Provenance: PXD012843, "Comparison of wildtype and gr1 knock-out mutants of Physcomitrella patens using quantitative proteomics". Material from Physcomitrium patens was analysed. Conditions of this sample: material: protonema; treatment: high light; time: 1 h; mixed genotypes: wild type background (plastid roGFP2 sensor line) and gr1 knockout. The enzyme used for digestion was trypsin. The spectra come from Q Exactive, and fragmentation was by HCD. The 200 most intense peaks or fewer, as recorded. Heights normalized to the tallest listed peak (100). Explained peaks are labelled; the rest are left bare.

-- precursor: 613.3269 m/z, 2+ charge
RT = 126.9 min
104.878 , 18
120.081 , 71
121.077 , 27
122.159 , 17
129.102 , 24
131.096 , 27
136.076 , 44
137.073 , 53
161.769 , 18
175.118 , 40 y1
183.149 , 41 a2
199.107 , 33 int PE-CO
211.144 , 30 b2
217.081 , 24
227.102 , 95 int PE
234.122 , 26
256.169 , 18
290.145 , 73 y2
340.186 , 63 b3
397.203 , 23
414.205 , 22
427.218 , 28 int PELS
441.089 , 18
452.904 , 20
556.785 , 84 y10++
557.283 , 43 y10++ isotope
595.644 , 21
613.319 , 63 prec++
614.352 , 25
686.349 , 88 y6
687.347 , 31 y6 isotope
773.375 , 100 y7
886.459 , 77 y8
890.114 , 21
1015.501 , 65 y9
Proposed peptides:
1. LPELSPALDDR (99%)
PTMs: none
Chemical formula: C53H88N14O19
Theoretical neutral mass: 1224.6350 Da
Error: +3.4 ppm
Matched intensity: 65%
Backbone bonds with an ion: 7 of 10
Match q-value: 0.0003
Protein match: Pyruvate kinase (LOC112280256, A0A2K1KVX8)
Organism: Physcomitrium patens
Neutral mass: 1224.639 Da
Residues the ladder does not order: P6-D9